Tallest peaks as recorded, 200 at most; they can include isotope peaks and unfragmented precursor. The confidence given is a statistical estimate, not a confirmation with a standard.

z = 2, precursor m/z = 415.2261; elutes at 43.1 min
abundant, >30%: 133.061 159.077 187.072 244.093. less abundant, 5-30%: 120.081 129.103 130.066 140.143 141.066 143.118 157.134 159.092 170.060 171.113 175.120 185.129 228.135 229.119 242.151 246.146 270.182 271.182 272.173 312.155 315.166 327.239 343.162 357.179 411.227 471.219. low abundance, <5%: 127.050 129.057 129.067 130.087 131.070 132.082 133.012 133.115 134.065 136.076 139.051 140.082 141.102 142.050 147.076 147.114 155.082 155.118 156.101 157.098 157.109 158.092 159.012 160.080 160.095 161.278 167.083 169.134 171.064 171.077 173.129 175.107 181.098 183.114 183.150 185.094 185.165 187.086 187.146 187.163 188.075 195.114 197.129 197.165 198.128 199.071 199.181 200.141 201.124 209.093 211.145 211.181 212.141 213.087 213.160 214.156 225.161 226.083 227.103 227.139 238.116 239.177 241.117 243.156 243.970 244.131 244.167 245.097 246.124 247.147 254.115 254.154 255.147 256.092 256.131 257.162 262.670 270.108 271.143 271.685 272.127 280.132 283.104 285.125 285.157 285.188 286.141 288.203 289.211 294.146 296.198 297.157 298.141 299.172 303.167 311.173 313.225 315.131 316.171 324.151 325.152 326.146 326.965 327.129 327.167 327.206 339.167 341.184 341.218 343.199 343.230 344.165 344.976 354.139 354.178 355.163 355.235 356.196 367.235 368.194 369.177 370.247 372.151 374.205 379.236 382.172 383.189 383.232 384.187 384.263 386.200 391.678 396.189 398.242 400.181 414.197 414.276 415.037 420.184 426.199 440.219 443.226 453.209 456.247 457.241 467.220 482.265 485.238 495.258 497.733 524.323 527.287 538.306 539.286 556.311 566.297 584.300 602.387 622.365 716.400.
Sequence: DAGVIAGLN
Match probability: 0.99
Modified residues: none
Formula: C35H60N10O13
Theoretical neutral mass: 828.4341 Da
Precursor error: +4.2 ppm
Backbone bonds with an ion: 7 of 8
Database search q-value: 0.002
Neutral mass: 828.438 Da
Peptide ends: one end was not made by the enzyme
Residues whose order the peaks leave open: D1-A2
Annotated peaks:
  129.067 internal AG
  129.103 internal GV-CO
  133.061 y1
  134.065 y1 iso1
  143.118 internal GL-CO
  157.098 internal GV
  157.134 internal IA-CO
  159.077 a2
  160.080 a2 iso1
  171.113 internal GL
  185.129 internal IA
  185.165 internal VI-CO
  187.072 b2
  213.160 internal VI
  226.083 b3-H2O
  228.135 y2-H2O
  229.119 y2-NH3
  242.151 internal IAG
  243.156 internal IAG iso1
  244.093 b3
  245.097 b3 iso1
  246.146 y2
  247.147 y2 iso1
  270.182 internal GVI
  285.157 y3-H2O
  286.141 y3-NH3
  303.167 y3
  315.166 a4
  316.171 a4 iso1
  325.152 b4-H2O
  341.218 internal AGVI
  343.162 b4
  344.165 b4 iso1
  355.235 internal IAGL
  356.196 y4-H2O
  357.179 y4-NH3
  374.205 y4
  456.247 b5
  527.287 b6
  556.311 a7
  566.297 b7-H2O
  584.300 b7

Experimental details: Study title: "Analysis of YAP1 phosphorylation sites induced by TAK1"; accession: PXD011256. The sample is from Homo sapiens. Experimental condition: strain: HEK293T; material: cells; genotype: Flag-YAP with HA-TAK1 kinase-dead overexpression; extract: anti-Flag immunoprecipitate (YAP). The peptides come from proteins digested with trypsin. Instrument used: LTQ Orbitrap Elite. Fragmentation used: HCD.